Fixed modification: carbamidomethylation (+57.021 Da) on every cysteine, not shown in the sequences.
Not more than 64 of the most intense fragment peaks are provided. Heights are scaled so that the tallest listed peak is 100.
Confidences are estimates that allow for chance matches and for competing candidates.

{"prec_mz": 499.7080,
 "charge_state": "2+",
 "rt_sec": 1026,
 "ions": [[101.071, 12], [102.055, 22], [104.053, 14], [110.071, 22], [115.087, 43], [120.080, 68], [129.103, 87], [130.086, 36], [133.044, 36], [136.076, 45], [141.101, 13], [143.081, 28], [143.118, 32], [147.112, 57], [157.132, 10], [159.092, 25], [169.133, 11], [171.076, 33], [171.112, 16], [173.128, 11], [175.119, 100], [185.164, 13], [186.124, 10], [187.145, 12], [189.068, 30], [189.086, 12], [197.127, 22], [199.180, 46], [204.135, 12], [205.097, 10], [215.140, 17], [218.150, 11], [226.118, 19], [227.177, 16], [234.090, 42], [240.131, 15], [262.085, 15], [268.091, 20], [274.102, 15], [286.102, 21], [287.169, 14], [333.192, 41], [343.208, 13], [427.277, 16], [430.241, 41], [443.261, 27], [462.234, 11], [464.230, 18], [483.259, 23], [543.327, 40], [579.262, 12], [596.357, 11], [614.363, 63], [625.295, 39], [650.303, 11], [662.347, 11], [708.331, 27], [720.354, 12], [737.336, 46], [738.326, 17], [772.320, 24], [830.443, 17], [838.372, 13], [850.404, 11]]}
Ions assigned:
y1 147.112
y2 333.192
y3 464.230
y4 579.262
y5 650.303
y6 737.336
y7 838.372
b2 262.085
y1-18 129.103
y1-17 130.086
a1 133.044
a2 234.090
internal SAD 274.102
M immonium 104.053
W immonium 159.092
Best candidate: CTSADMWK 0.99
PTMs: only the fixed ones
Mass error: +1.7 ppm
Intensity explained: 29%
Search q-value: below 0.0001
Measured neutral mass: 997.401 Da

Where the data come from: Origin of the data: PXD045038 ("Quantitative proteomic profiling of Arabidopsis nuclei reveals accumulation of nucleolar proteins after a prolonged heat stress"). The sample originates from Arabidopsis thaliana. Experimental condition: strain: Col-0; material: seedling nuclei; time: 15-day-old seedlings; medium: MS medium with 1% sucrose; extract: nuclear protein extract. Protein digestion was performed with trypsin. Acquisition was done on Q Exactive Plus.